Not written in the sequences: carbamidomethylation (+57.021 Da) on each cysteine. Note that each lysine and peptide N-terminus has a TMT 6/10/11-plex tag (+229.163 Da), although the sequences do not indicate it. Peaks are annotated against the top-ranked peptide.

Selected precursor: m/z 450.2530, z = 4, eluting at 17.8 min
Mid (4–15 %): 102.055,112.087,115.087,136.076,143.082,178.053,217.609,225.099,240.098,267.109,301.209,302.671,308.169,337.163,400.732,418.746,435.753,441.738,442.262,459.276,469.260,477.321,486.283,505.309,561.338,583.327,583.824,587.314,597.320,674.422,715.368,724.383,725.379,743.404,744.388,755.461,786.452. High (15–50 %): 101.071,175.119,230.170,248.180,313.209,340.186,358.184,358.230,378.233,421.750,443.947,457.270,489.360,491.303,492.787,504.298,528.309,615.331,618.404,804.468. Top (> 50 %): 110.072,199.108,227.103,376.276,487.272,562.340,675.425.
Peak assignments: y1 376.276, y2 489.360, y3 618.404, y4 755.461, y4++ 378.233, y5++ 421.750, y6++ 457.270, y7++ 492.787, y8++ 528.309, b1 301.209, b2 358.230, b3 487.272, b4 615.331, y9-H2O++ 583.327, y9-NH3++ 583.824, b3-H2O 469.260, b4-H2O 597.320, b5-H2O 725.379, a3 459.276, imm Q 101.071, imm E 102.055, imm H 110.072, intact tag 230.170
Peptide call: AGEQQAAASHELK - 99%
Modifications: only the fixed ones; Chemical formula: C71[13C]8H130N20[15N]2O25; Calculated mass: 1796.9787 Da; Share of listed intensity explained: 45%; Protein: Nuclear mitotic apparatus protein 1 (Numa1, F1LW91); Protein positions: 915-927; Taxon: Rattus norvegicus

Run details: Species: Rattus norvegicus. Recorded for this sample: material: adenohypophysis; multiplexed conditions: negative control and GnRH (gonadorelin) treated. The digesting enzyme was trypsin. Instrument: Q Exactive HF; fragmentation: HCD.